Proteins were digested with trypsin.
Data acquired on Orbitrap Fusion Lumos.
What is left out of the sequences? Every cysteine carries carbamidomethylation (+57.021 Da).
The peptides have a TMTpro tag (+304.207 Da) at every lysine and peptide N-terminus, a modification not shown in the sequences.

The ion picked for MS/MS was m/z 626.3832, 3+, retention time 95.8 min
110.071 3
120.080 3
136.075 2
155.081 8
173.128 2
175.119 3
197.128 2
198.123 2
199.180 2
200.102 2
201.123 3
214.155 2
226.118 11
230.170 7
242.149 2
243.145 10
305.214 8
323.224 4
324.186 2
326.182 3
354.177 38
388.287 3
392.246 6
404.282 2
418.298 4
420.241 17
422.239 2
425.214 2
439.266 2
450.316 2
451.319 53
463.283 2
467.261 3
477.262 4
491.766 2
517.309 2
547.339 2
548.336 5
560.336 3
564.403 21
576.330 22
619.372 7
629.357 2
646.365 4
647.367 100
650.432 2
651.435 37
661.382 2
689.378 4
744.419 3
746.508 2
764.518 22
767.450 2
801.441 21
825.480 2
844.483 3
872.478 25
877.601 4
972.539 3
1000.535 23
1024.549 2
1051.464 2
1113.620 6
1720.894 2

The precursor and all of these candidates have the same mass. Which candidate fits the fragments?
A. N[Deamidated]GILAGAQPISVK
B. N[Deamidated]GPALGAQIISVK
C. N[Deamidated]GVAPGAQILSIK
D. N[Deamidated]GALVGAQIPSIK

N[Deamidated]GVAPGAQILSIK (C). In terms of matched b and y ions, the counts are 3 for A, 3 for B, 14 for C and 6 for D.

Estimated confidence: firm, 99%
Marked peaks: [(451.319, "y(1)"), (564.403, "y(2)"), (651.435, "y(3)"), (764.518, "y(4)"), (877.601, "y(5)"), (420.241, "b(1)"), (477.262, "b(2)"), (576.330, "b(3)"), (647.367, "b(4)"), (744.419, "b(5)"), (801.441, "b(6)"), (872.478, "b(7)"), (1000.535, "b(8)"), (1113.620, "b(9)"), (746.508, "y(4)-H2O"), (629.357, "b(4)-H2O"), (392.246, "a(1)"), (548.336, "a(3)"), (619.372, "a(4)"), (844.483, "a(7)"), (972.539, "a(8)"), (155.081, "internal PG"), (173.128, "internal LS-CO"), (200.102, "internal AQ"), (201.123, "internal LS"), (214.155, "internal QI-CO"), (226.118, "internal APG"), (242.149, "internal QI"), (354.177, "internal PGAQ"), (467.261, "internal PGAQI"), (305.214, "whole tag")]